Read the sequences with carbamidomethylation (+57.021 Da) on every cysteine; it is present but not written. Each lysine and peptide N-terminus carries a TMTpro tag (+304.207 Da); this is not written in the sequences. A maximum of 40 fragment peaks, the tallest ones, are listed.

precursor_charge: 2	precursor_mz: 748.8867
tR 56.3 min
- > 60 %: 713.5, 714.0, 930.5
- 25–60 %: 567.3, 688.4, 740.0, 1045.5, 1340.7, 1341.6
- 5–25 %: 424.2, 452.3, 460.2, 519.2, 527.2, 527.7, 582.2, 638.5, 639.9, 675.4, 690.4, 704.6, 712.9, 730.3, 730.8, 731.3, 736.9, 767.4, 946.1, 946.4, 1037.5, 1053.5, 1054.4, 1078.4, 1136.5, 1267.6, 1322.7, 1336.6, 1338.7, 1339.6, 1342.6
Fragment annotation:
460.2	y4
730.3	y7
930.5	y9
1045.5	y10
452.3	b1
567.3	b2
767.4	b4
1037.5	b7
1136.5	b8
1322.7	b10
424.2	a1
740.0	p-H2O 2+
Best candidate: FDAEGNVVGER (0.99)
Mods: only the fixed ones | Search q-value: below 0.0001 | From protein: NAD-specific glutamate dehydrogenase, large form (KY5_3163c, A0A291Q8Z4) | Location: 340-350 | Neutral mass: 1495.759 Da

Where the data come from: The specimen is from Streptomyces formicae. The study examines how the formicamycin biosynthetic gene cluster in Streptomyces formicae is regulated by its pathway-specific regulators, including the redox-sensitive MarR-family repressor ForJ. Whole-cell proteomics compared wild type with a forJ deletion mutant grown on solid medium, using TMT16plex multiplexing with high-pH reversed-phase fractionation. Conditions of this sample: material: whole-cell biomass; medium: SFM agar; time: 5 days growth. Proteolysis: trypsin. Instrument = Orbitrap Eclipse; fragmentation = CID. MS2 resolution: low (0.5 m/z tolerance).